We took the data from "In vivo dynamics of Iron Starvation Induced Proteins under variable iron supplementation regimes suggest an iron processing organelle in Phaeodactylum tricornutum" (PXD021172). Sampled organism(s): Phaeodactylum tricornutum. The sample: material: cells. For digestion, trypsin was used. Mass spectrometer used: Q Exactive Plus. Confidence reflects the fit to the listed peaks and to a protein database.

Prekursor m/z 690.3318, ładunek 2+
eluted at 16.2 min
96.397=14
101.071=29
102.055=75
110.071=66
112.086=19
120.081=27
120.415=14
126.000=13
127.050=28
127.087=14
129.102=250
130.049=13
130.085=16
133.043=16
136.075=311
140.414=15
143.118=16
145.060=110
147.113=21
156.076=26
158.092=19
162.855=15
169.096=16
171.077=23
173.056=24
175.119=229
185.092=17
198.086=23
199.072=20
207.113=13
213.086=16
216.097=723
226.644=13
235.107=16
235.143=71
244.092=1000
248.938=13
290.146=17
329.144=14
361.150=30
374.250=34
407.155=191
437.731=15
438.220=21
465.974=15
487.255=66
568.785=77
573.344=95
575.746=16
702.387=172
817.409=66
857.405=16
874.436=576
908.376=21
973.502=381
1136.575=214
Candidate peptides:
1) [+57.0215]-DAYVGDEAQAKR, 0.55
2) D[+57.0215]AYVGDEAQAKR, 0.35
Same sequence; the site is what is uncertain.
Neutral mass: 1378.649 Da
What each peak is (top candidate): {"Imm-Q": 101.071, "Imm-E": 102.055, "Imm-R-NH3": 112.086, "Imm-Y": 136.075, "a1": 145.060, "y1-NH3": 158.092, "b1": 173.056, "y1": 175.119, "int AY-CO": 207.113, "a2": 216.097, "int AY": 235.107, "b2": 244.092, "int EAQ": 329.144, "y3": 374.250, "b3": 407.155, "y9^2+": 487.255, "y10^2+": 568.785, "y5": 573.344, "y6": 702.387, "y7": 817.409, "y8-NH3": 857.405, "y8": 874.436, "y9": 973.502, "y10": 1136.575}